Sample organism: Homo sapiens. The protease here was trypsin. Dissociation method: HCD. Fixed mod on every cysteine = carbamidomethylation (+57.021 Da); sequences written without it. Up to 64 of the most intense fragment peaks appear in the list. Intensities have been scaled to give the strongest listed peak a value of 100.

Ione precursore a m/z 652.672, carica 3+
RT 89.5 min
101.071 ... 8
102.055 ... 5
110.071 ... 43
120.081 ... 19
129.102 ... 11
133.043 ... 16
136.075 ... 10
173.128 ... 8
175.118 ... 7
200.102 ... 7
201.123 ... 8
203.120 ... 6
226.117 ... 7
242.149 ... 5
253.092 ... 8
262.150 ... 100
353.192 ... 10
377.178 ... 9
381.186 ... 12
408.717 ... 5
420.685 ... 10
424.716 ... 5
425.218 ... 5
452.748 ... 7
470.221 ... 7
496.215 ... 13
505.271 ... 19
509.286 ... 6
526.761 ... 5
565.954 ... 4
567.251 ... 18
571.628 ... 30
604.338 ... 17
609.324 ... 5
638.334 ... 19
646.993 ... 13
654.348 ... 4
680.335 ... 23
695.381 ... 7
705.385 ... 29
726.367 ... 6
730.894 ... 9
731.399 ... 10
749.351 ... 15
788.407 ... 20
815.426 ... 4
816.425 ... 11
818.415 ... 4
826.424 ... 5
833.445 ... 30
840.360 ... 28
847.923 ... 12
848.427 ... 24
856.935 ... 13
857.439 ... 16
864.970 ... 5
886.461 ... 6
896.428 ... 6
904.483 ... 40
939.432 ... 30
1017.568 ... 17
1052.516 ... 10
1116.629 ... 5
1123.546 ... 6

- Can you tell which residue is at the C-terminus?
  Arginine [R].

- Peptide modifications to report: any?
  Yes, the following: carbamylation on the N-terminus.

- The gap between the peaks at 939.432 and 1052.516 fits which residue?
  Here the gap is 113.084, a match for leucine or isoleucine (L/I) with its residue mass of 113.084.

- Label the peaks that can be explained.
  175.118 = y1 +R, 262.150 = y2 +S, 377.178 = y3 +D, 505.271 = y4 +K, 604.338 = y5 +V, 705.385 = y6 +T, 353.192 = y6^2, 833.445 = y7 +Q, 904.483 = y8 +A, 452.748 = y8^2, 1017.568 = y9 +L, 509.286 = y9^2, 1116.629 = y10 +V, 695.381 = y12^2 +LC, 730.894 = y13^2 +A, 788.407 = y14^2 +D, 856.935 = y15^2 +H, 571.628 = y15^3, 609.324 = y16^3 +L, 381.186 = b3 +(+43.01)-SLH, 496.215 = b4 +D, 567.251 = b5 +A, 680.335 = b6 +L, 840.360 = b7 +C, 420.685 = b7^2, 939.432 = b8 +V, 470.221 = b8^2, 1052.516 = b9 +L, 526.761 = b9^2, 1123.546 = b10 +A, 726.367 = b13^2 +QTV, 847.923 = b15^2 +KD, 815.426 = y7-H2O, 816.425 = y7-NH3, 408.717 = y7-NH3^2, 886.461 = y8-H2O, 848.427 = y15-NH3^2, 226.117 = b2-H2O, 646.993 = precursor-NH3^3, 173.128 = int(TV-CO), 200.102 = int(AQ), 201.123 = int(TV), 253.092 = int(HD), 101.071 = Imm-Q, 110.071 = Imm-H, 133.043 = Imm-C(cam), 731.399 = y13^2 M+1, 857.439 = y15^2 M+1

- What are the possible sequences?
  (+43.01)-SLHDALCVLAQTVKDSR - 99%